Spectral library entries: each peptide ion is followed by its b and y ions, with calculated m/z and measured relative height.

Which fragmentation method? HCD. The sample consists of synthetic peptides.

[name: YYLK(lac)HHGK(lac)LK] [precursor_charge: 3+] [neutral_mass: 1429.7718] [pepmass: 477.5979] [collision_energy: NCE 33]
#M/Z;Height;label
147.11;0.41;y1
260.20;0.30;y2
327.13;0.17;b2
327.70;0.15;y5++
396.23;0.43;y6++
460.31;0.15;y3
496.29;0.70;y7++
517.33;0.76;y4
552.83;0.79;y8++
634.36;0.69;y9++
654.39;1.00;y5
791.45;0.79;y6
991.57;0.25;y7
1104.65;0.05;y8

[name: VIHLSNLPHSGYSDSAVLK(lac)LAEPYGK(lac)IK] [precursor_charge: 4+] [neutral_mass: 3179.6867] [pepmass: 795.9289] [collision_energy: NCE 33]
#M/Z;Height;label
147.11;0.12;y1
213.16;0.06;b2
260.20;0.07;y2
340.70;0.02;y5++
350.22;0.20;b3
389.23;0.11;y6++
389.23;0.11;b7++
460.31;0.05;y3
463.30;0.11;b4
506.29;0.02;b9++
517.33;0.15;y4
550.33;0.03;b5
645.87;0.02;y10++
659.85;0.05;b12++
664.38;0.03;b6
680.40;0.07;y5
703.36;0.02;b13++
735.40;0.02;b20+++
760.88;0.10;b14++
777.45;1.00;y6
777.46;1.00;b7
804.39;0.17;b15++
839.91;0.64;b16++
888.49;0.14;y15++
889.45;0.76;b17++
906.49;0.27;y7
945.99;0.26;b18++
977.53;0.53;y8
1011.57;0.04;b9
1046.05;0.09;b19++
1090.61;0.32;y9
1098.61;0.02;b10
1290.73;0.08;y10
1318.69;0.02;b12
1403.81;0.02;y11
1520.75;0.02;b14
1678.82;0.04;b16
1777.89;0.03;b17

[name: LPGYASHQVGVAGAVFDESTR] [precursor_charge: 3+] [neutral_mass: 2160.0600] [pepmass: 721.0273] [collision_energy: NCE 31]
#M/Z;Height;label
175.12;1.00;y1
211.14;0.13;b2
268.17;0.15;b3
304.14;0.06;y5++
427.21;0.01;y7++
427.71;0.20;b8++
477.25;0.11;b9++
491.24;0.03;y9++
492.24;0.39;y4
505.76;0.37;b10++
555.29;0.10;b11++
589.30;0.02;b6
607.27;0.21;y5
654.84;0.04;b14++
726.36;0.15;b7
754.34;0.56;y6
853.41;0.87;y7
854.42;0.22;b8
865.93;0.02;y17++
924.44;0.21;y8
943.46;0.09;b19++
947.46;0.02;y18++
953.48;0.19;b9
975.97;0.01;y19++
981.46;0.48;y9
1010.51;0.05;b10
1024.50;0.01;y20++
1052.50;0.38;y10
1151.57;0.05;y11
1208.59;0.15;y12
1307.66;0.10;y13
1308.67;0.15;b14

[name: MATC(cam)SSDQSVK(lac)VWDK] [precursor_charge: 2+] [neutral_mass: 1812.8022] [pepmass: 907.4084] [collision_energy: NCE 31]
#M/Z;Height;label
147.11;0.36;y1
203.08;0.53;b2
262.14;0.59;y2
304.13;0.30;b3
448.22;1.00;y3
547.29;0.64;y4
638.23;0.02;b6
747.40;0.62;y5
841.89;0.02;y14++
846.47;0.14;y6
933.50;0.23;y7
1061.56;0.18;y8
1176.59;0.16;y9
1263.62;0.35;y10
1350.65;0.34;y11

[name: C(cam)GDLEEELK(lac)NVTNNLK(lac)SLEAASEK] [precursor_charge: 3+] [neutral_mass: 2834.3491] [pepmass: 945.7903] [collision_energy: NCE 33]
#M/Z;Height;label
147.11;0.22;y1
276.16;0.12;y2
363.19;0.44;y3
434.22;0.22;y4
505.26;0.39;y5
634.30;0.27;y6
747.39;0.22;y7
834.42;1.00;y8
1034.54;0.77;y9
1147.62;0.20;y10
1261.66;0.16;y11
1375.71;0.20;y12
1476.75;0.36;y13

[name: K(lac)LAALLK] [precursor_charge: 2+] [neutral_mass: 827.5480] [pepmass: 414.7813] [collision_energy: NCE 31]
#M/Z;Height;label
147.11;0.60;y1
258.18;0.01;y5++
260.20;0.25;y2
314.21;0.17;b2
373.28;0.11;y3
385.24;0.17;b3
444.32;0.13;y4
456.28;0.18;b4
515.36;1.00;y5
569.37;0.15;b5
628.44;0.42;y6
682.45;0.01;b6

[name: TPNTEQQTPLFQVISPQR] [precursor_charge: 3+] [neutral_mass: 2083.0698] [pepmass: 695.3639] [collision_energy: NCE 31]
#M/Z;Height;label
175.12;0.15;y1
199.11;0.02;b2
200.62;0.01;y3++
300.68;0.01;y5++
303.18;0.01;y2
313.15;0.06;b3
414.20;0.04;b4
487.26;0.18;y4
543.24;0.01;b5
544.32;0.01;y9++
592.84;0.02;y10++
600.35;1.00;y5
671.30;0.03;b6
699.41;0.14;y6
799.36;0.03;b7
827.47;0.22;y7
900.41;0.04;b8
974.54;0.06;y8
1087.63;0.01;y9
1110.54;0.05;b10
1184.68;0.02;y10
1257.61;0.02;b11

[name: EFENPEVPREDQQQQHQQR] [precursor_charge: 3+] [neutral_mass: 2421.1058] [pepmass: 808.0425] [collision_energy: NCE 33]
#M/Z;Height;label
175.12;0.16;y1
277.12;0.15;b2
520.20;0.04;b4
568.30;0.07;y4
789.38;0.19;y12++
838.91;0.13;y13++
903.44;0.07;y14++
951.96;0.52;y15++
952.47;1.00;y7
1008.98;0.16;y16++
1073.50;0.13;y17++
1080.53;0.05;y8

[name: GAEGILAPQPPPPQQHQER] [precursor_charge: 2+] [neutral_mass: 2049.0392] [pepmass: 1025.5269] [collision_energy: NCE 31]
#M/Z;Height;label
129.07;0.09;b2
175.12;0.13;y1
258.11;0.04;b3
304.16;0.04;y2
315.13;0.09;b4
428.21;0.16;b5
432.22;0.09;y3
541.30;0.20;b6
558.78;0.05;y9++
607.31;0.71;y10++
612.34;0.33;b7
697.34;0.05;y5
709.39;0.01;b8
719.86;0.20;y12++
755.38;0.07;y13++
811.92;0.03;y14++
837.45;0.11;b9
868.47;0.04;y15++
873.95;0.03;b17++
896.98;0.14;y16++
922.45;0.05;y7
934.50;0.02;b10
961.50;0.08;y17++
1019.50;0.24;y8
1031.55;0.02;b11
1116.55;0.15;y9
1213.61;0.97;y10
1341.67;0.01;y11
1438.72;1.00;y12
1509.76;0.05;y13
1622.84;0.03;y14

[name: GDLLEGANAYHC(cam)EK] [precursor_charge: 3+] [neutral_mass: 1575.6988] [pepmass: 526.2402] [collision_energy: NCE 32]
#M/Z;Height;label
147.11;0.92;y1
173.06;0.29;b2
276.16;0.06;y2
286.14;1.00;b3
399.22;0.16;b4
436.19;0.40;y3
461.20;0.43;y7++
496.72;0.10;y8++
525.23;0.80;y9++
573.24;0.68;y4
589.75;0.69;y10++
646.29;0.51;y11++
702.83;0.15;y12++
736.31;0.55;y5
760.35;0.03;y13++
770.37;0.01;b8
841.41;0.02;b9
921.39;0.66;y7
992.43;0.02;y8
1049.45;0.50;y9
1178.49;0.05;y10

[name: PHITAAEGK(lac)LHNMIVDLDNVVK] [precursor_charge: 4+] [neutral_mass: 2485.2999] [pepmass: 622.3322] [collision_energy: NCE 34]
#M/Z;Height;label
147.11;0.27;y1
173.13;0.12;y3++
235.12;0.90;b2
246.18;0.15;y2
296.17;0.04;b6++
348.20;0.24;b3
449.25;0.09;b4
459.29;0.15;y4
520.29;0.18;b5
574.32;0.31;y5
591.32;0.19;b6
614.33;0.14;b11++
671.35;1.00;b12++
687.40;0.27;y6
698.87;0.17;y12++
720.37;0.11;b7
736.87;0.47;b13++
793.41;0.17;b14++
802.43;0.65;y7
883.98;0.12;y15++
901.50;0.59;y8
948.50;0.05;y16++
977.51;0.09;b9

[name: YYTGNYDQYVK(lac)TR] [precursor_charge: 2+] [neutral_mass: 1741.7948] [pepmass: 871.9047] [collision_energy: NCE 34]
#M/Z;Height;label
175.12;0.32;y1
276.17;0.30;y2
327.13;0.36;b2
428.18;0.10;b3
476.28;0.64;y3
575.35;0.46;y4
599.25;0.05;b5
738.41;0.56;y5
762.31;0.03;b6
866.47;0.88;y6
981.50;1.00;y7
1144.56;0.61;y8
1258.61;0.29;y9
1315.63;0.75;y10
1416.68;0.77;y11
1579.74;0.05;y12

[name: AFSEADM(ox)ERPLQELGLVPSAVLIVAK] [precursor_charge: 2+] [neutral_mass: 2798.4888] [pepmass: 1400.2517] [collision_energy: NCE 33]
#M/Z;Height;label
147.11;0.51;y1
218.15;1.00;y2
219.11;0.14;b2
306.14;0.09;b3
317.22;0.99;y3
430.30;0.76;y4
543.39;0.41;y5
642.45;0.19;y6
713.49;0.07;y7
760.84;0.38;b13++
817.38;0.09;b14++
845.89;0.72;b15++
897.58;0.61;y9
902.43;0.28;b16++
951.97;0.15;b17++
1053.43;0.33;b9
1263.57;0.13;b11
1391.63;0.30;b12
1803.86;0.21;b16
1902.93;0.54;b17